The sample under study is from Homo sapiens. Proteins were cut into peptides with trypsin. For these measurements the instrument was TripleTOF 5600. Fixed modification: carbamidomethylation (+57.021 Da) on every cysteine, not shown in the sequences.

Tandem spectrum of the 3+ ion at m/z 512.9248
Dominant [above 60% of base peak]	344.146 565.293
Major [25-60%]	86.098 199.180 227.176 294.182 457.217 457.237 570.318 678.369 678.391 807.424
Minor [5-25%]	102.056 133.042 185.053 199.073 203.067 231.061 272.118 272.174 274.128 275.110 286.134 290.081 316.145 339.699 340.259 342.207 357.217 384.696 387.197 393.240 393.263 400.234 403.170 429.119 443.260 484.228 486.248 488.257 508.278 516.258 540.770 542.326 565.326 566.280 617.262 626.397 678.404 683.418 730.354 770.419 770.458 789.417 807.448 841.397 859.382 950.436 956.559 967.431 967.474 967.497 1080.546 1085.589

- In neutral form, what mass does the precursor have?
  1535.753 Da, which is the difference m/z − 1.00728 multiplied by 3.

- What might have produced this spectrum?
  DDIIICEIGDVFK (confidence 99%)

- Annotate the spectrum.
  y5 = 565.293 | b3 = 344.146 | imm(L/I) = 86.098 | b4 = 457.237 | y2 = 294.182 | int II-CO = 199.180 | y7 = 807.424 | y6 = 678.391 | b5 = 570.318 | int II = 227.176 | int CE = 290.081 | b7 = 859.382 | y7-H2O = 789.417 | y9 = 1080.546 | y8 = 967.474 | b2 = 231.061 | y9++ = 540.770 | a3 = 316.145 | b6 = 730.354 | y8++ = 484.228 | imm(E) = 102.056 | y4 = 508.278 | int III = 340.259 | a2 = 203.067 | y6++ = 339.699 | y8-NH3 = 950.436

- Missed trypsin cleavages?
  Count: 0.

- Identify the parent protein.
  Sorting and assembly machinery component 50 homolog (SAMM50, Q9Y512), residues 60 to 72.

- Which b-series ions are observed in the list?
  b2, b3, b4, b5, b6 and b7.

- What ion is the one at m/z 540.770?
  What appears at m/z 540.770 is y9++, namely the last 9 residues (ICEIGDVFK), charge 2+.